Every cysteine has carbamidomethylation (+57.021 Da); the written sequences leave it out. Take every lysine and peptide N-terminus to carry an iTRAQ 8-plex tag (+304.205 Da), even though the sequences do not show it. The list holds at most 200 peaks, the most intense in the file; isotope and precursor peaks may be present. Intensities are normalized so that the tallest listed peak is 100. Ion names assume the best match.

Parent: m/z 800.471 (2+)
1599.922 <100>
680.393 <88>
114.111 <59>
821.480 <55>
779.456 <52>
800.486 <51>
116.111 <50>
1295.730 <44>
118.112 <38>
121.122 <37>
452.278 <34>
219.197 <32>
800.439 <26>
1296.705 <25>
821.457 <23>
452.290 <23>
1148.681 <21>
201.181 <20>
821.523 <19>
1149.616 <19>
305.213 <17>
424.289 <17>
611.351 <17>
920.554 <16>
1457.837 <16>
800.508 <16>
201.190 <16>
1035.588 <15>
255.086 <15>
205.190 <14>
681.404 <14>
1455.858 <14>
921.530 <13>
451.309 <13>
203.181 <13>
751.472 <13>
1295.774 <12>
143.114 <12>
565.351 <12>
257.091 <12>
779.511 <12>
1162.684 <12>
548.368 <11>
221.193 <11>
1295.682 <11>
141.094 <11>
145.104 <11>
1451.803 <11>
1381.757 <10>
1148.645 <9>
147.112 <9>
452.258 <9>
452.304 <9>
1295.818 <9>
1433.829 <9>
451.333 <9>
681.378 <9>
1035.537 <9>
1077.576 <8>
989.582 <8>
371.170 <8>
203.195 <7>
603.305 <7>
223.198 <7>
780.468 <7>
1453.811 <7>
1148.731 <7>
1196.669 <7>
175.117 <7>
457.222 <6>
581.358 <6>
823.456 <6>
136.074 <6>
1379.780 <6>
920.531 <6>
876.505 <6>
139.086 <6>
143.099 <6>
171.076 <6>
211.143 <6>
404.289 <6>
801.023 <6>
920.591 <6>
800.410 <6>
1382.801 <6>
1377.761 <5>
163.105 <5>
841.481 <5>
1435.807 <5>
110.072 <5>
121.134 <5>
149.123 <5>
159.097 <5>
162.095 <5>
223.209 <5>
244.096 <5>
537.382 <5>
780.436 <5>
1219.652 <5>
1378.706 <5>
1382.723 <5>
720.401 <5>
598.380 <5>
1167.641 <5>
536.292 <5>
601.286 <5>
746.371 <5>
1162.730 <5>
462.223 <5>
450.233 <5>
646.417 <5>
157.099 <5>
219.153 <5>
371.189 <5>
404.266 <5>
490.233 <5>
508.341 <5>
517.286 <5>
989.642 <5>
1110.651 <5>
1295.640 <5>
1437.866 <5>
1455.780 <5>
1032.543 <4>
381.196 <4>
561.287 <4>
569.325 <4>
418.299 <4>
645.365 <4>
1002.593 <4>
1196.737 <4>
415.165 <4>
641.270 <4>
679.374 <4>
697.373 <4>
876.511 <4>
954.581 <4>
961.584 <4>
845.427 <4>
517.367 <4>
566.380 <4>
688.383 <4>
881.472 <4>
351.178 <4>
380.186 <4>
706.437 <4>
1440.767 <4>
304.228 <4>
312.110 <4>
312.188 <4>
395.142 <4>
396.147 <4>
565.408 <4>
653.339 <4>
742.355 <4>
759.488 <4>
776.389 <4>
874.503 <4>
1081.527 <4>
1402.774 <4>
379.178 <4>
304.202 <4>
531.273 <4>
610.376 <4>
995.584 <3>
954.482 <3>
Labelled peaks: 451.309: y(1), 611.351: y(2), 821.480: y(4), 920.554: y(5), 1035.588: y(6), 1148.681: y(7), 452.278: b(1), 565.351: b(2), 680.393: b(3), 779.456: b(4), 876.505: b(5), 989.582: b(6), 1149.616: b(7), 452.258: y(5)-NH3++, 424.289: a(1), 1599.922: precursor, 371.170: internal-PLC, 305.213: intact tag, 114.111: reporter, 116.111: reporter, 118.112: reporter, 121.122: reporter
Proposed peptide: FLDVPLCK (confidence 0.99)
Mods: only the fixed ones; Monoisotopic mass: 1598.9316 Da; Bonds covered: 7 of 7; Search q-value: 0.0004

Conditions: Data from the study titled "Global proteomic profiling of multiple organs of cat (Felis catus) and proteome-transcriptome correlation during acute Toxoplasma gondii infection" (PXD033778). The sample is from Felis catus. The proteins had been digested by trypsin. Data were collected on TripleTOF 5600.